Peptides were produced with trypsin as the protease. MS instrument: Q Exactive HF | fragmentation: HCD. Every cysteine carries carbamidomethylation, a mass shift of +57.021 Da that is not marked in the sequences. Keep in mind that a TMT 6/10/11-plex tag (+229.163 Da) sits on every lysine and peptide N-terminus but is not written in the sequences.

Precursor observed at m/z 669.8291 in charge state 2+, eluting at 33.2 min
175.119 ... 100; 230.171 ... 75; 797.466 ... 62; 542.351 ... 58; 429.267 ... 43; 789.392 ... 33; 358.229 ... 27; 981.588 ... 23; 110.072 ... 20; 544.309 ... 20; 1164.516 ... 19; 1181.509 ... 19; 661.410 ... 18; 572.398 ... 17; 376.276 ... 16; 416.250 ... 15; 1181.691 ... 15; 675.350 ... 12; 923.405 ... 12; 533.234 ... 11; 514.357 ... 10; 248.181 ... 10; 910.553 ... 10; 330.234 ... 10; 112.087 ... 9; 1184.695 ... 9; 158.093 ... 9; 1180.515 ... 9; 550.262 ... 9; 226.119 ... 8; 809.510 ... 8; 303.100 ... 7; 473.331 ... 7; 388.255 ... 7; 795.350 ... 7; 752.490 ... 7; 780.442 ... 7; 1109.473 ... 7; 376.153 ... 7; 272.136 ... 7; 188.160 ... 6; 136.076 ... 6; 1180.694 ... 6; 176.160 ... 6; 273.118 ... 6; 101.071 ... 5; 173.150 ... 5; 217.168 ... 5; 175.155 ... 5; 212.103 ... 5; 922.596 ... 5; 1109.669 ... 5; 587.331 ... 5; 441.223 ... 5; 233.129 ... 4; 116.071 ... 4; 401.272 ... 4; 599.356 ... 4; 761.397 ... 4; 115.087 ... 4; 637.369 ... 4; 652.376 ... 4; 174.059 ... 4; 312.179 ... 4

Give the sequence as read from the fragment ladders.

Precursor record: m/z 669.8291 | charge 2+ | neutral mass 1337.644 Da.

y ladder as read from the C-terminus, with water plus a proton (19.018) as the base:
y1 175.119: +156.101 = R
y 550.262: +375.143 = a gap, not read here
y 795.350: +245.088 = possibly M + N
y 923.405: +128.055 = Q
Spacing between the final y ion and MH+: 415.25 = W with the terminal +229.16

b-ion ladder, read starting at the N-terminus, from a single proton (1.007):
b1 416.250: +415.243 = W with the terminal +229.16
b2 544.309: +128.059 = Q
b3 675.350: +131.041 = M
b4 789.392: +114.042 = N

Result: WQMN{375.143}R, incomplete where a mass is shown.

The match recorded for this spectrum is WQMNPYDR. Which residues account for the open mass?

375.143 Da is PYD, whose residues add up to 375.143.
Calculated mass 1337.639 Da; observed 1337.644 Da.

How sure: very high
Fragment assignments:
ion	m/z
y1 +R	175.119
y4 +PYD	550.262
y6 +MN	795.350
y7 +Q	923.405
b1 +W	416.250
b2 +Q	544.309
b3 +M	675.350
b4 +N	789.392
y1-NH3	158.093
y2-H2O	272.136
y2-NH3	273.118
y4-NH3	533.234
a1	388.255
a4	761.397
internal PYD	376.153
Q immonium	101.071
R-NH3 immonium	112.087
Y immonium	136.076
tag ion	230.171
Looks chimeric with: QAIPIGLQNR (2+), giving b2 429.267, b3 542.351, y5 587.331, b5 752.490, y7 797.466, b6 809.510, y8 910.553, b7 922.596, y9 981.588